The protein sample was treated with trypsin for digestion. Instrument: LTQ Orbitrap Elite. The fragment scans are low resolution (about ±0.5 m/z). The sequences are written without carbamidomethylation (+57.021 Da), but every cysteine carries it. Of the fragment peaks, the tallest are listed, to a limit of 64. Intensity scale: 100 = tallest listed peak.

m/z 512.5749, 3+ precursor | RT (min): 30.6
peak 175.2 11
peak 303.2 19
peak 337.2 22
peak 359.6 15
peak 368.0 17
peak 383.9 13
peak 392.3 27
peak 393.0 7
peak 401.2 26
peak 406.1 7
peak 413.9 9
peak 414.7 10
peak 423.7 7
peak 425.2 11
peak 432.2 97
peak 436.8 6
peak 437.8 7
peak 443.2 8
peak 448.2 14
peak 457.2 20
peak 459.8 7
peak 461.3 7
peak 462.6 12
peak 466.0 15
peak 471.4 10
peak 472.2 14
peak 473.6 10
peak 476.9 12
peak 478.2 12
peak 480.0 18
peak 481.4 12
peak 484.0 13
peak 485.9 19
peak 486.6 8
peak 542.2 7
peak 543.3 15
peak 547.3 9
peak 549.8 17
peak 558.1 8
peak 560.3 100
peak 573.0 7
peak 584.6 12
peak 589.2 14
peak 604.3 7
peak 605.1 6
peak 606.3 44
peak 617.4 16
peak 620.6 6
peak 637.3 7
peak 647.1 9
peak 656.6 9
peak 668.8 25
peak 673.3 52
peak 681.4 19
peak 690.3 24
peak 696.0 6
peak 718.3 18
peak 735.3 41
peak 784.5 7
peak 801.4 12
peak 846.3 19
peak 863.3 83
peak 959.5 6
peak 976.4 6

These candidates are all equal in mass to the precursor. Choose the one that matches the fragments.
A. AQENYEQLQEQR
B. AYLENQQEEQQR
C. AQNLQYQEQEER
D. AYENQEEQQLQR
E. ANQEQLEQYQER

A; AQENYEQLQEQR.

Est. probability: 99%
Peak identities:
- y(4), 560.3
- y(3), 432.2
- b(7), 863.3
- y(5), 673.3
- b(5), 606.3
- b(6), 735.3
- y(6)-H2O++, 392.3
- y(6)++, 401.2
- y(10)++, 668.8
- y(5)++, 337.2
- b(11)++, 681.4
- y(2), 303.2
- b(6)++, 368.0
- b(10)++, 617.4
- y(7)++, 466.0
- b(5)-NH3, 589.2
- y(6), 801.4
- b(4)-H2O, 425.2
- y(1), 175.2
- y(8)++, 547.3
- b(4), 443.2
- y(4)-H2O, 542.2
- y(9)++, 604.3
- b(8)-NH3, 959.5
- b(8), 976.4